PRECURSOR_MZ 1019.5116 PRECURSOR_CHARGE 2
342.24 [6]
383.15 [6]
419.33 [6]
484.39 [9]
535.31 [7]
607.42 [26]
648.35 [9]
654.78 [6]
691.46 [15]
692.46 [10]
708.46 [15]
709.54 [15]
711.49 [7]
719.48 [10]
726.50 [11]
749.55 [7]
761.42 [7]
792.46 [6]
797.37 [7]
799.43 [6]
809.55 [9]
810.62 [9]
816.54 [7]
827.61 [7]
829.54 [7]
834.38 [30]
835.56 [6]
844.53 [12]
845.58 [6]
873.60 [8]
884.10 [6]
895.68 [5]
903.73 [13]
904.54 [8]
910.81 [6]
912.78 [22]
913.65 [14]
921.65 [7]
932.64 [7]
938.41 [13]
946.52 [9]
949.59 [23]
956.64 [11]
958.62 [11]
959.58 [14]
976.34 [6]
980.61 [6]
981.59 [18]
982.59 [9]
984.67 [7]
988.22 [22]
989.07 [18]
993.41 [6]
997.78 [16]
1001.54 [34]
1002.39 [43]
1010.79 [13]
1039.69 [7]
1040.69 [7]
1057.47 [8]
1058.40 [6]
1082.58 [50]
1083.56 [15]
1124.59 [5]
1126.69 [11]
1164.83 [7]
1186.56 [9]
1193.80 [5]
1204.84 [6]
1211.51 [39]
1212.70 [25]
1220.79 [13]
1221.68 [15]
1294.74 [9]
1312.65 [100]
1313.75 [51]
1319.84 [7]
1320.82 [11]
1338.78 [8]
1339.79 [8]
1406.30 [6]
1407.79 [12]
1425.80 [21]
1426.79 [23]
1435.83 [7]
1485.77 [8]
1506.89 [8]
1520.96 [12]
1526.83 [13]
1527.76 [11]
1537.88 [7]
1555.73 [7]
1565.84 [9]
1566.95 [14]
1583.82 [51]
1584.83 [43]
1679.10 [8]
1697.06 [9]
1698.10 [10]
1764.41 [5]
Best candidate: VNQIGTLTETFDAIE(cam)MAK
Confidence in the match: 0.50
Alternatives: VNQIGTLTETFDAIEM(cam)AK (0.25)
The doubt is over which residue is modified.
Neutral mass: 2037.009 Da
Peak labels, taking the likeliest candidate: [(1312.65, "y11+"), (1313.75, "y11+ iso1"), (1583.82, "y14+"), (1082.58, "y9+"), (1584.83, "y14+ iso1"), (1211.51, "y10+"), (834.38, "y7+"), (1212.70, "y10+ iso1"), (1426.79, "y12+ iso1"), (1425.80, "y12+"), (981.59, "y8+"), (708.46, "b7-H2O+"), (1083.56, "y9+ iso1"), (1526.83, "y13+"), (1010.79, "precursor-H2O++"), (938.41, "b9-H2O+"), (1407.79, "y12-H2O+"), (1527.76, "y13+ iso1"), (726.50, "b7+"), (956.64, "b9+"), (719.48, "y6+"), (1698.10, "y15+ iso1"), (1565.84, "y14-H2O+"), (809.55, "b8-H2O+"), (1294.74, "y11-H2O+"), (648.35, "y5+"), (982.59, "y8+ iso1"), (1697.06, "y15+"), (484.39, "a5+"), (1186.56, "b11-H2O+"), (1057.47, "b10+"), (1485.77, "b14-H2O+"), (535.31, "y4+"), (1040.69, "b10-NH3+"), (1319.84, "b12+"), (1039.69, "b10-H2O+"), (827.61, "b8+"), (816.54, "y7-H2O+"), (1058.40, "b10+ iso1"), (342.24, "b3+"), (799.43, "a8+"), (835.56, "y7+ iso1"), (792.46, "y14++"), (1204.84, "b11+")]

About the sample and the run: Sample origin: Bacillus subtilis subsp. subtilis str. 168. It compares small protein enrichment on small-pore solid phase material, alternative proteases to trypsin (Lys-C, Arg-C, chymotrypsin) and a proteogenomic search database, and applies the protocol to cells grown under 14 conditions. Experimental condition: strain: 168 trp+; material: cells; extract: trypsin digest; method: LTQ Orbitrap Elite, CID. The protease here was trypsin. Fragmentation was done with CID. Fragment masses are of low resolution, good to about 0.5 m/z.